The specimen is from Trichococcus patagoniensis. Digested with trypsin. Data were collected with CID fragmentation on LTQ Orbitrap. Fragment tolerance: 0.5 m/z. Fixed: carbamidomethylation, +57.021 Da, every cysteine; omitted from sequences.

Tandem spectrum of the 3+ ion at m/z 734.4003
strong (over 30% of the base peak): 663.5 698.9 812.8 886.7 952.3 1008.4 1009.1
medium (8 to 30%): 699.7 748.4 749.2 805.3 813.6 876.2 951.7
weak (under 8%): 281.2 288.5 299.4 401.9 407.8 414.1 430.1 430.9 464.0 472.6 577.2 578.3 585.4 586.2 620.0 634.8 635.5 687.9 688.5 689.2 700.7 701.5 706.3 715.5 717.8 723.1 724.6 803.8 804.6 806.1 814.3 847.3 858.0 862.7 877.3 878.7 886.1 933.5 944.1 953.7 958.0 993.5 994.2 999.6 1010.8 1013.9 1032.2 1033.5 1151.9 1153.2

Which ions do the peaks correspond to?
- y11++, 634.8
- y12++ +G, 663.5
- y13++ +A, 698.9
- y14++ +V, 748.4
- y15++ +E, 812.8
- y16++ +F, 886.7
- y17++ +M, 952.3
- y18++ +I, 1008.4
- b4, 430.1
- b5 +F, 577.2
- b6 +E, 706.3
- b7 +V, 805.3
- b8 +A, 876.2
- b19++, 1013.9
- y15-H2O++, 803.8
- b3-H2O, 281.2
- b4 isotope, 430.9
- b5 isotope, 578.3
- b7 isotope, 806.1
- b8 isotope, 877.3

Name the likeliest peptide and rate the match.
GKIMFEVAGVPEEVAREALR - 99%